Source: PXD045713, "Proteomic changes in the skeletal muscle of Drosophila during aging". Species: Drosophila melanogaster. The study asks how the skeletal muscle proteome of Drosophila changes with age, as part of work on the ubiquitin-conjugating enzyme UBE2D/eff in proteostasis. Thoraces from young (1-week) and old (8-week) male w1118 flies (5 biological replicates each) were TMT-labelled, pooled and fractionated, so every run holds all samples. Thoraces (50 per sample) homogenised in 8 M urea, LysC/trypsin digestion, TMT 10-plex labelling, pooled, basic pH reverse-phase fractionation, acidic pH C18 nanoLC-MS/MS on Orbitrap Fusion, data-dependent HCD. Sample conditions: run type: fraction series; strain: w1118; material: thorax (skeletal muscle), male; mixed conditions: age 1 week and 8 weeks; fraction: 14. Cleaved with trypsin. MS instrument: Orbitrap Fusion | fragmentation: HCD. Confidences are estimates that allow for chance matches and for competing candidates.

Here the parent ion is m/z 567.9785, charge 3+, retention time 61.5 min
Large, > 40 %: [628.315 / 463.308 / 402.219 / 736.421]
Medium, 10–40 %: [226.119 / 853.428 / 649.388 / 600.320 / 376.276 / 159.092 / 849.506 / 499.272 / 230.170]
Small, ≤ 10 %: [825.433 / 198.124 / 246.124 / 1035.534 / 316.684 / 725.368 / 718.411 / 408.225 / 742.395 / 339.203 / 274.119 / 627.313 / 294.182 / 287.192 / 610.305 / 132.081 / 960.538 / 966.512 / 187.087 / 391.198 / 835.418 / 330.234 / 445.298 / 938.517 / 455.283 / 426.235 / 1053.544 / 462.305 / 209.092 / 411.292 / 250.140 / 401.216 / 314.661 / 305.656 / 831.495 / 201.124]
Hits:
  [TMT6plex]-GDPEPQISWSK[TMT6plex] | 99%
Elemental formula: C71[13C]8H122N16[15N]2O23 | Calculated monoisotopic mass: 1700.9139 Da | Precursor error: -0.2 ppm | Explained intensity: 94% | Bond coverage: 10 of 10 | Source protein: Bent, isoform F (bt, D1YSG0) | Organism: Drosophila melanogaster | Measured neutral mass: 1700.914 Da
Identified fragments: {"b4": 628.315, "y2": 463.308, "b2": 402.219, "y4": 736.421, "int. PQ": 226.119, "b6": 853.428, "y3": 649.388, "a4": 600.320, "y1": 376.276, "imm W": 159.092, "y5": 849.506, "b3": 499.272, "intact tag": 230.170, "a6": 825.433, "int. PQ-CO": 198.124, "int. SW-CO": 246.124, "b8-H2O": 1035.534, "y3-NH3++": 316.684, "b5": 725.368, "y4-H2O": 718.411, "int. PQI": 339.203, "int. SW": 274.119, "b1": 287.192, "b4-H2O": 610.305, "y6-NH3": 960.538, "b7": 966.512, "b6-H2O": 835.418, "y2-H2O": 445.298, "a7": 938.517, "int. PQIS": 426.235, "b8": 1053.544, "y5-H2O": 831.495, "int. IS": 201.124}